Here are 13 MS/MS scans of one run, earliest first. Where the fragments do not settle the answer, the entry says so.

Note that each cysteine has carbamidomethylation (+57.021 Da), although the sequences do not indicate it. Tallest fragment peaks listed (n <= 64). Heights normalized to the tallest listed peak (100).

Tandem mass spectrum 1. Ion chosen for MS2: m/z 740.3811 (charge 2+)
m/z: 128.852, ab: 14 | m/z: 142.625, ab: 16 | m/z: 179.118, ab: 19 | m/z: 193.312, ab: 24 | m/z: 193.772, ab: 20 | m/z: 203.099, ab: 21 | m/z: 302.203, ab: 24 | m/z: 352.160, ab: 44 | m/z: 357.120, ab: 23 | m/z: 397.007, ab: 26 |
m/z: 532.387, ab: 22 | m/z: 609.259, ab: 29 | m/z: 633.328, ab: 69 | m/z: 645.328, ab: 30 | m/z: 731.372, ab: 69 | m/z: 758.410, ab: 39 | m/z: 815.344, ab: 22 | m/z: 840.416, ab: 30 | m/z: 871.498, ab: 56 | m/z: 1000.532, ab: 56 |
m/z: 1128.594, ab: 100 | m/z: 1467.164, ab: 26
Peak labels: 352.160 b3; 609.259 b6; 633.328 y12++; 645.328 y6; 731.372 precursor-H2O++; 758.410 y7; 871.498 y8; 1000.532 y9; 1128.594 y11
Candidate: VDHGAEIITQSPGR
Est. probability: 90%

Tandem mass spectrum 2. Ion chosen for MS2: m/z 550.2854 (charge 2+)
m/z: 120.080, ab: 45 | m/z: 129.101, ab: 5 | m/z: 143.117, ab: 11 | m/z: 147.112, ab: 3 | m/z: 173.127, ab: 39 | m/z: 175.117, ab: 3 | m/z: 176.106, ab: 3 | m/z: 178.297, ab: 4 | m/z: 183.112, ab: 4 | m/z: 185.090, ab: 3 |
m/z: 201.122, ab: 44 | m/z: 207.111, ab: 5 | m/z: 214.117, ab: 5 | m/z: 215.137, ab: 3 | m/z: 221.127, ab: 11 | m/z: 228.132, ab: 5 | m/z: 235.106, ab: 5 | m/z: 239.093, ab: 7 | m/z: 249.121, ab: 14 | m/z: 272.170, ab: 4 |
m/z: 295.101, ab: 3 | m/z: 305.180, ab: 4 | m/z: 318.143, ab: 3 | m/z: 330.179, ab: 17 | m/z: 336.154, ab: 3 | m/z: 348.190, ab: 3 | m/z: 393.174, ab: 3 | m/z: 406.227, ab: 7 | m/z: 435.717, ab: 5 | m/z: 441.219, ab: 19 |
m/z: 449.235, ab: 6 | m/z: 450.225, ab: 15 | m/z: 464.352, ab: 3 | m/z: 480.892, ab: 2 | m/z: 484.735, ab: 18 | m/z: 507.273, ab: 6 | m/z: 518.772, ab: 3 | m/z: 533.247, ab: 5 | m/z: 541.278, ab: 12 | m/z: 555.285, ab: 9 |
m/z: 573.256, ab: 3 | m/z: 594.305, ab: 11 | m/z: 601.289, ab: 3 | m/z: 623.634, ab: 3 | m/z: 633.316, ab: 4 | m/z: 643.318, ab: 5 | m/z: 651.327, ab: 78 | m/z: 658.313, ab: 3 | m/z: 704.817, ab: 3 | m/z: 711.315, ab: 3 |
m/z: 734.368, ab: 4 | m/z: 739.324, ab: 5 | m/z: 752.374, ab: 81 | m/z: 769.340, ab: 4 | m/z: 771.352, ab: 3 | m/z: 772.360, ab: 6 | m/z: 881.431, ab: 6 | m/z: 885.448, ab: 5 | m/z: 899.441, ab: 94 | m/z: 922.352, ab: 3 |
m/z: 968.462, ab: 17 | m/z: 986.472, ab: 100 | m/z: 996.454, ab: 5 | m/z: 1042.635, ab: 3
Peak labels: 120.080 imm(F); 129.101 y1-H2O; 147.112 y1; 173.127 a2; 183.112 b2-H2O; 201.122 b2; 207.111 SF-CO internal; 221.127 FT-CO internal; 235.106 SF internal; 249.121 FT internal; 305.180 y3; 318.143 SFT-H2O internal; 330.179 b3-H2O; 336.154 SFT internal; 348.190 b3; 393.174 SFTG internal; 406.227 y4; 441.219 y9-H2O++; 449.235 b4; 450.225 y9++; 484.735 y10-H2O++; 507.273 y5; 541.278 precursor-H2O++; 594.305 y6; 633.316 y7-H2O; 651.327 y7; 734.368 y8-H2O; 752.374 y8; 881.431 y9-H2O; 899.441 y9; 968.462 y10-H2O; 986.472 y10
Candidate: ISFTGSTTTGK
Est. probability: 99%

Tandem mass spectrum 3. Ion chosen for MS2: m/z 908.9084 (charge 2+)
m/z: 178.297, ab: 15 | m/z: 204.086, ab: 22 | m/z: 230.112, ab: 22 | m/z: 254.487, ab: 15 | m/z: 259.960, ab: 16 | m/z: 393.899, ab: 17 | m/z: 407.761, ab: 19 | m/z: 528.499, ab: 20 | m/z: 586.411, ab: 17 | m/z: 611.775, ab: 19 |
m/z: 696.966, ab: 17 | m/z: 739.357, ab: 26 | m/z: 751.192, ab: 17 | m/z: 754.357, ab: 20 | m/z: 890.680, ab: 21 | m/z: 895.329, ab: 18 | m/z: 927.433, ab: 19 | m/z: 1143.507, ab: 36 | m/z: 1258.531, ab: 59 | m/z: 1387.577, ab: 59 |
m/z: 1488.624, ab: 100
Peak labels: 230.112 b3; 739.357 y6; 927.433 y8; 1143.507 y10; 1258.531 y11; 1387.577 y12; 1488.624 y13
Candidate: GATVTEDSETSTESFQK
Est. probability: 90%

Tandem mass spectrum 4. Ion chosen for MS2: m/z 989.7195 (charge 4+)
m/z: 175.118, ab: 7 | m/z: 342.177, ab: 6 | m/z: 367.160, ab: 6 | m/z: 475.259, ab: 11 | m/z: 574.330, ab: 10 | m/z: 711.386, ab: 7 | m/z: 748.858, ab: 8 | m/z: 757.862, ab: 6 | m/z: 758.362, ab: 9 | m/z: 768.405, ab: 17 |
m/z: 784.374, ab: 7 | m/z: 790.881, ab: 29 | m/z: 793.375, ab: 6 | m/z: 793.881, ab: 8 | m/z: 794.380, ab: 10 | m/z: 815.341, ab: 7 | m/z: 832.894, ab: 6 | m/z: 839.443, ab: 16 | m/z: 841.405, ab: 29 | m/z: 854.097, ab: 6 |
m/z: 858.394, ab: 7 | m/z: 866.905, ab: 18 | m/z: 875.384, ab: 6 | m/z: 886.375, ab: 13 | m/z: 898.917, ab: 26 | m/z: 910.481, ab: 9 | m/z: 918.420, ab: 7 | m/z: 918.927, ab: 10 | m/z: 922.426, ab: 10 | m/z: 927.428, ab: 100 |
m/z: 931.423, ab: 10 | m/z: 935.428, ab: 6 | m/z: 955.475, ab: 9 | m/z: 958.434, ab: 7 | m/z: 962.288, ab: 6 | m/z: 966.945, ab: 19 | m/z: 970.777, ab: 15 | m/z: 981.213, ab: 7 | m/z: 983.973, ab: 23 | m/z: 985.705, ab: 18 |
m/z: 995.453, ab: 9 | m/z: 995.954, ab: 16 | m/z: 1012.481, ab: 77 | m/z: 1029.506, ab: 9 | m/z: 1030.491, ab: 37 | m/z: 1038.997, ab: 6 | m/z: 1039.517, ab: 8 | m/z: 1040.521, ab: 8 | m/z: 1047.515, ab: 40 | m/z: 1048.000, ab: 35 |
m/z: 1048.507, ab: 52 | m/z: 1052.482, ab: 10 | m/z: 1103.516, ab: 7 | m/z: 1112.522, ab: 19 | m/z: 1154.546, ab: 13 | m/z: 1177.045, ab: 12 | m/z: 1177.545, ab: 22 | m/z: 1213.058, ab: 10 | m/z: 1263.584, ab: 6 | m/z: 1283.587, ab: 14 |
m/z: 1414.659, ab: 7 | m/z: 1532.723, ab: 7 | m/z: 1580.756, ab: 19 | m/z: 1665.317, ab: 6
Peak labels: 175.118 y1; 342.177 b4; 475.259 y4; 574.330 y5; 711.386 y6; 757.862 b15-H2O++; 758.362 b15-H2O++ iso1; 768.405 y7; 790.881 y15++; 793.375 b16-H2O++; 793.881 b16-H2O++ iso1; 794.380 b16-H2O++ iso2; 832.894 y16-NH3++; 839.443 y8; 841.405 y16++; 858.394 b17-NH3++; 866.905 b17++; 898.917 y17++; 910.481 y9; 918.420 y18-H2O++; 918.927 y18-H2O++ iso1; 922.426 b18-H2O++; 927.428 y18++; 931.423 b18++; 958.434 b19-NH3++; 966.945 b19++; 983.973 y19++; 995.453 b20++; 995.954 b20++ iso1; 1012.481 y20++; 1029.506 b10-H2O; 1030.491 b10-NH3; 1038.997 y21-H2O++; 1039.517 y10; 1040.521 y10 iso1; 1047.515 b10; 1048.000 y21++; 1048.507 y21++ iso1; 1103.516 y22-H2O++; 1112.522 y22++; 1154.546 y11; 1177.045 y23++; 1177.545 y23++ iso1; 1283.587 y12; 1414.659 b14-NH3; 1532.723 b15; 1580.756 y15
Candidate: QAAAQPHTEIPEGTTAEEAGIGDTPSLEDEAAGHVTQAR
Est. probability: 99%

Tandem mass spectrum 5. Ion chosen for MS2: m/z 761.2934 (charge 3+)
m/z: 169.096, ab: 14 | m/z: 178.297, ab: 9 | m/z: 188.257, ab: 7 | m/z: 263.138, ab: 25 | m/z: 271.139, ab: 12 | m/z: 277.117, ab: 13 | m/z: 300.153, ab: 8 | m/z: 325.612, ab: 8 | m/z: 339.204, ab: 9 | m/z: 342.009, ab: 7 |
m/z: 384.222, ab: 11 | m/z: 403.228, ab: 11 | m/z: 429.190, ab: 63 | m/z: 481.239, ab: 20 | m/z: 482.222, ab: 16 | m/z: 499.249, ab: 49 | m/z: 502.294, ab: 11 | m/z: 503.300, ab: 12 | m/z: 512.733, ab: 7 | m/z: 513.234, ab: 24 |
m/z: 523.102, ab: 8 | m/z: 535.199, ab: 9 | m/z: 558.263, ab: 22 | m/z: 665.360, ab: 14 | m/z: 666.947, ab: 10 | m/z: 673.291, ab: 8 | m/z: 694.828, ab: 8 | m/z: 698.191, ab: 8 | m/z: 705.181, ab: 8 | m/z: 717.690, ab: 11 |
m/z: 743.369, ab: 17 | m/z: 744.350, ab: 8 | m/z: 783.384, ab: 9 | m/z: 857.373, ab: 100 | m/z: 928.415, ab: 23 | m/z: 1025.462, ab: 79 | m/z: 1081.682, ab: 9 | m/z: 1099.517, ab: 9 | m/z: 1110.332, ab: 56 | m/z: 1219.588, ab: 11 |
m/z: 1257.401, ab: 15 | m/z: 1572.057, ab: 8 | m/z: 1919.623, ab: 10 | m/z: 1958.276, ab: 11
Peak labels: 169.096 PA internal; 277.117 b2; 429.190 y7++; 513.234 y9++; 535.199 b4; 558.263 y4; 673.291 y5; 857.373 y7; 928.415 y8; 1025.462 y9; 1110.332 b9; 1257.401 b10
Candidate: FEEEDDDDDFPAPSDGYYR
Est. probability: 90%

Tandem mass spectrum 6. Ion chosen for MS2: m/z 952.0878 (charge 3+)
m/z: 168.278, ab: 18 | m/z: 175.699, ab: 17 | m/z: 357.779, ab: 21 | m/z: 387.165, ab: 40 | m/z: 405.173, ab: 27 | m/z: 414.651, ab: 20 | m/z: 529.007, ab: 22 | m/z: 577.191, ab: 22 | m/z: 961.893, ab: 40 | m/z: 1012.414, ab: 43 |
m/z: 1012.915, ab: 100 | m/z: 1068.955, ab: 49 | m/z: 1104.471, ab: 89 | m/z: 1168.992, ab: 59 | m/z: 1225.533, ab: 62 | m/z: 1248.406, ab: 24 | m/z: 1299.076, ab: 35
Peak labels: 387.165 b3-H2O; 405.173 b3; 961.893 y17++; 1012.414 y18++; 1012.915 y18++ iso1; 1068.955 y19++; 1104.471 y20++; 1168.992 y21++; 1225.533 y22++; 1299.076 y23++
Candidate: EQFLEAITVSAGDEEEEEDGSREER
Est. probability: 90%

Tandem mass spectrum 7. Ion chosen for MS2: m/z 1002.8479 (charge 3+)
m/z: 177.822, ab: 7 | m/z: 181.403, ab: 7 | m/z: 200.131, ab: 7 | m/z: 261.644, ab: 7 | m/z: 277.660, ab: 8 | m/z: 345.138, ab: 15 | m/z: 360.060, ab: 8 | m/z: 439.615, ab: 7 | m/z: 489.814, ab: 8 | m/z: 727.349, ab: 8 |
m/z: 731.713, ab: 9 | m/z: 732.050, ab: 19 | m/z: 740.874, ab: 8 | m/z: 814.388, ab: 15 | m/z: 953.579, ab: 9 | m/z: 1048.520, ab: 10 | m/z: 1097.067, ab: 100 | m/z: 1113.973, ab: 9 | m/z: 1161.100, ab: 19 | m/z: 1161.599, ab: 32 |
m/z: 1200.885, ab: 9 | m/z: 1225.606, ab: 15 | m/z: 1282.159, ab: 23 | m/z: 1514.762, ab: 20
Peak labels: 345.138 b3; 814.388 b8; 1097.067 y23++; 1161.100 y25++; 1161.599 y25++ iso1; 1225.606 y26++; 1282.159 y27++; 1514.762 y16
Candidate: SQEVLEGAPPTLAQAPIGLSPHPEGGPGSGR
Est. probability: 60%

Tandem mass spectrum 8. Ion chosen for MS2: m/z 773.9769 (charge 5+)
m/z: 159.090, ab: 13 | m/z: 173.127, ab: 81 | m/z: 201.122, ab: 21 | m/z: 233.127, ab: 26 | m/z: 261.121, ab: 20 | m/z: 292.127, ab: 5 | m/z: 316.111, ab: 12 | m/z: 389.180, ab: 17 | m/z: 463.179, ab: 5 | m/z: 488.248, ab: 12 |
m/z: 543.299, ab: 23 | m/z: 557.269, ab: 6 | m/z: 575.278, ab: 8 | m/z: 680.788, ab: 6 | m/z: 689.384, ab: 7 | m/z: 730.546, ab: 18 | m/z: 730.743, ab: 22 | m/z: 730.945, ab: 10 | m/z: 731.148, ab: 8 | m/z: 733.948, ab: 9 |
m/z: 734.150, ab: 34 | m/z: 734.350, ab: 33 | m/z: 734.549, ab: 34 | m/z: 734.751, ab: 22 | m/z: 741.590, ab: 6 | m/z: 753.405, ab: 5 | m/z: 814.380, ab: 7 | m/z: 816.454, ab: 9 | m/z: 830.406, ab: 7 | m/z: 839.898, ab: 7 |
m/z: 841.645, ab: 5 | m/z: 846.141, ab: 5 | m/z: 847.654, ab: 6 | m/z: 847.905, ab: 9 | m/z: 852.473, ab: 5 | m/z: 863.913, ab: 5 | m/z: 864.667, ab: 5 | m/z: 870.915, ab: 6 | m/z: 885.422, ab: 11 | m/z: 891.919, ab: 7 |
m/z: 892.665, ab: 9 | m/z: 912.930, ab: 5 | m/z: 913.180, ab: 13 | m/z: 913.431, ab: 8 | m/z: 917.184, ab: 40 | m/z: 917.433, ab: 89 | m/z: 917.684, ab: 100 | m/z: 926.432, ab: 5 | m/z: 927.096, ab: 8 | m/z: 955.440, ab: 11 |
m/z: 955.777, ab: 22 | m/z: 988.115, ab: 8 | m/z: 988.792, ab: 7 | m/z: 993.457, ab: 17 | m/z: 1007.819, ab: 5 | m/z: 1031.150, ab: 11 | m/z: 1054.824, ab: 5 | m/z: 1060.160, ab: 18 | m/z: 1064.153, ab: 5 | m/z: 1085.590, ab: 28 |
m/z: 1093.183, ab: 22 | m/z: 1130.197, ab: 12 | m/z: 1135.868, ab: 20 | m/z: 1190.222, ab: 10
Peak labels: nothing assigned
Candidate: unknown

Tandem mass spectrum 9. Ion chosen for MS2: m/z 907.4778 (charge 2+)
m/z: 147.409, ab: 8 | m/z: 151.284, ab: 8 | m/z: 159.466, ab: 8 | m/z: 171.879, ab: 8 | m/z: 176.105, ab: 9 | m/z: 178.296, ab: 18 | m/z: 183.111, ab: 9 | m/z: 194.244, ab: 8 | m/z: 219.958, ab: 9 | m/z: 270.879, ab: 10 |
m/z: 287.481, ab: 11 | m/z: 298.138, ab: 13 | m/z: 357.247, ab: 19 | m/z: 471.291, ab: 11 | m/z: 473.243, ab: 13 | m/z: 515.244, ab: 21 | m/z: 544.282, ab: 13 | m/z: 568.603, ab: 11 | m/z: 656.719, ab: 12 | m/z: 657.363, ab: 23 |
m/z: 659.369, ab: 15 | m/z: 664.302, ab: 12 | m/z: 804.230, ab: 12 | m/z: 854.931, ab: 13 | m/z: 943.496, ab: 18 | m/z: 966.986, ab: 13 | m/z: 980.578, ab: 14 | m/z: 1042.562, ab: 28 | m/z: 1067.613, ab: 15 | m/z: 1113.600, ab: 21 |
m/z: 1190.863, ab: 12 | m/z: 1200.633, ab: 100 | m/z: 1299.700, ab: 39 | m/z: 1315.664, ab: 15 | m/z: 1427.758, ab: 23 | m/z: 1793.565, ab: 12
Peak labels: 298.138 b3-H2O; 357.247 y3; 471.291 y4; 515.244 b6; 943.496 y8; 1042.562 y9; 1113.600 y10; 1200.633 y11; 1299.700 y12; 1427.758 y14
Candidate: DLSAGAVSAVQCIANPIK
Est. probability: 90%

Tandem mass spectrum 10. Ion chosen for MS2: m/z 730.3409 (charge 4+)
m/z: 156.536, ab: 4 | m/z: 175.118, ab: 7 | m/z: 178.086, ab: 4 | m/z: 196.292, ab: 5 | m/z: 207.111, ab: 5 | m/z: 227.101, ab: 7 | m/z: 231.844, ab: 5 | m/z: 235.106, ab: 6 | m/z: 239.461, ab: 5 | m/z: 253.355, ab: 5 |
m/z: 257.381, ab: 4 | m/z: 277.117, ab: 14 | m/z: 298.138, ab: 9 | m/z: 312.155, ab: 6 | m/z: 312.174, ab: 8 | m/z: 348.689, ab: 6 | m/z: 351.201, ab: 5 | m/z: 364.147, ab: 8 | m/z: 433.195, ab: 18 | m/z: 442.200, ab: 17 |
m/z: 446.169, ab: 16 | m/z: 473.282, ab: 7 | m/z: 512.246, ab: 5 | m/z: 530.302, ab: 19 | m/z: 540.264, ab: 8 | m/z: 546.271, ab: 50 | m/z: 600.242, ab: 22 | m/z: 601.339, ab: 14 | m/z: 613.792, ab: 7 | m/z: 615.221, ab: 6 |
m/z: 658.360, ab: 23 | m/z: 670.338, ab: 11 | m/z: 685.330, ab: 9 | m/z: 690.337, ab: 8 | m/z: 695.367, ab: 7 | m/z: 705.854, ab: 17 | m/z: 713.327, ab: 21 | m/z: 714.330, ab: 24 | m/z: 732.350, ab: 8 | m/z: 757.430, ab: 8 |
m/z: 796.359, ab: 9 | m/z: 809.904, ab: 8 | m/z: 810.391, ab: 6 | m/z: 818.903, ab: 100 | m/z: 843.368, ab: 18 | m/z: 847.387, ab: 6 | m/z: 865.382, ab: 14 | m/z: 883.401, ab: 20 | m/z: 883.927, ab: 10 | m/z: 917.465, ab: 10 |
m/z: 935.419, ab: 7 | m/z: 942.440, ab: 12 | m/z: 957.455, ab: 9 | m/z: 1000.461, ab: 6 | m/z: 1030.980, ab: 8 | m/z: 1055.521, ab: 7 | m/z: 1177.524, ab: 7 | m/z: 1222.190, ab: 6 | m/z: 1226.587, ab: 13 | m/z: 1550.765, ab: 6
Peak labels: nothing assigned
Candidate: no confident match

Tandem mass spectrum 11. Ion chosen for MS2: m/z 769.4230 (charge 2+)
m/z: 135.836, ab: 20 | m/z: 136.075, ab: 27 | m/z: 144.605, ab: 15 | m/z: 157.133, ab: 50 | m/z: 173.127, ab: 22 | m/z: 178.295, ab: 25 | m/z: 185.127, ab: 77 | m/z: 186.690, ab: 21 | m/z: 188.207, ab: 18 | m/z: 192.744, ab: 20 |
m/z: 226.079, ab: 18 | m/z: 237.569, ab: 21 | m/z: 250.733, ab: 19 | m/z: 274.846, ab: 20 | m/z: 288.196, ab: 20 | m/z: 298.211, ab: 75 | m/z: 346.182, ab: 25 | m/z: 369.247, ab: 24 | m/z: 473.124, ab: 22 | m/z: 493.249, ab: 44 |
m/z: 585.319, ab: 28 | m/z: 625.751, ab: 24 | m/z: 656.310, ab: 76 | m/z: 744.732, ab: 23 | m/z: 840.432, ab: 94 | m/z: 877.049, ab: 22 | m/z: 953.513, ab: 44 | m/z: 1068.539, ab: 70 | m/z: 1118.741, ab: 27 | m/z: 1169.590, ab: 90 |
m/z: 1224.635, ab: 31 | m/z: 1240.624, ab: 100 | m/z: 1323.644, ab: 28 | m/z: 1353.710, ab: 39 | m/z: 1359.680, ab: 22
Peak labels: 136.075 imm(Y); 157.133 a2; 185.127 b2; 298.211 b3; 346.182 y3; 369.247 b4; 493.249 y4; 585.319 b6; 656.310 y5; 840.432 y7; 953.513 y8; 1068.539 y9; 1169.590 y10; 1240.624 y11; 1353.710 y12
Candidate: AIIATDLALYFGNR
Est. probability: 99%

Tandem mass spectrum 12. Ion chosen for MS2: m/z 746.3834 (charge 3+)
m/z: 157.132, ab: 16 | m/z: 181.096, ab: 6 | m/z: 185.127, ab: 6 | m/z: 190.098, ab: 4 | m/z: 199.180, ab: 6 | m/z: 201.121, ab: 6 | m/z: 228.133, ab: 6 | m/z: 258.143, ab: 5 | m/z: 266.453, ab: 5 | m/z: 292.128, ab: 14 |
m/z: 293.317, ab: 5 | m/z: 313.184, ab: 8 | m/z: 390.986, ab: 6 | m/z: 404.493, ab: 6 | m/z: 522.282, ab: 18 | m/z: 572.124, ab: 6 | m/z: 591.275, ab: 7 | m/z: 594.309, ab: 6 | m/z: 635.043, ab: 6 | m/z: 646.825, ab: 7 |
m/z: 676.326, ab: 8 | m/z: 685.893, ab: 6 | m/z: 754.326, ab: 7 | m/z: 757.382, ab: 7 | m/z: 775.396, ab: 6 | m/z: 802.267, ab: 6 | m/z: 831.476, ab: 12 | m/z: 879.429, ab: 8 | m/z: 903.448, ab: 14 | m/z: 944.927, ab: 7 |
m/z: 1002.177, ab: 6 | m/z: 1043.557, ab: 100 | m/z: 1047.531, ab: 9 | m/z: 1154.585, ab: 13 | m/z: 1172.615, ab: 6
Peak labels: 157.132 a2; 185.127 b2; 228.133 VQ internal; 258.143 y2-H2O; 292.128 QY internal; 313.184 b3; 522.282 y9++; 676.326 b6; 757.382 b7-H2O; 775.396 b7; 831.476 y7; 903.448 b8; 1043.557 y9; 1154.585 y10-NH3
Candidate: AIQTDFVQYQPDLDTILEK
Est. probability: 90%

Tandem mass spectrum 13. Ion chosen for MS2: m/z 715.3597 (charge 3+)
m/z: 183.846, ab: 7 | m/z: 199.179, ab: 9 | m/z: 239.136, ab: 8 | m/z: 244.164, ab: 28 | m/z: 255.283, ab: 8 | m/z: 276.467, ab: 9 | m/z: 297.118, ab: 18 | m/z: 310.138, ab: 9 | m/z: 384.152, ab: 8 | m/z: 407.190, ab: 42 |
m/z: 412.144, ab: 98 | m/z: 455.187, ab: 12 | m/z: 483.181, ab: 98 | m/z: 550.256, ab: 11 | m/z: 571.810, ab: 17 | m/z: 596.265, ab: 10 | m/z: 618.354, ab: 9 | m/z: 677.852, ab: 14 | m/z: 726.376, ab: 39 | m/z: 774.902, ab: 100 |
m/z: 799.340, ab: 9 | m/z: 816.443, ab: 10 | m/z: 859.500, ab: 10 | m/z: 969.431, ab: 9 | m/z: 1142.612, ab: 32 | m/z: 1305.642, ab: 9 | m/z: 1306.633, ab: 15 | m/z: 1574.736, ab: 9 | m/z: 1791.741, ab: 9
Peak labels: 244.164 y2; 297.118 b3; 310.138 PPD internal; 384.152 a4; 407.190 PPPD internal; 412.144 b4; 455.187 a5; 483.181 b5; 571.810 y10++; 596.265 b6; 618.354 y5; 677.852 y12++; 726.376 y13++; 774.902 y14++; 859.500 y7; 1142.612 y10
Candidate: (pyro)-QGQDAIPPPDPGEQIFNLPK
Est. probability: 99%

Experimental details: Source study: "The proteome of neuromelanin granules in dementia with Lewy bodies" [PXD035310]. The material is from Homo sapiens. The protease here was trypsin. Instrument: Orbitrap Fusion Lumos (fragmentation by HCD).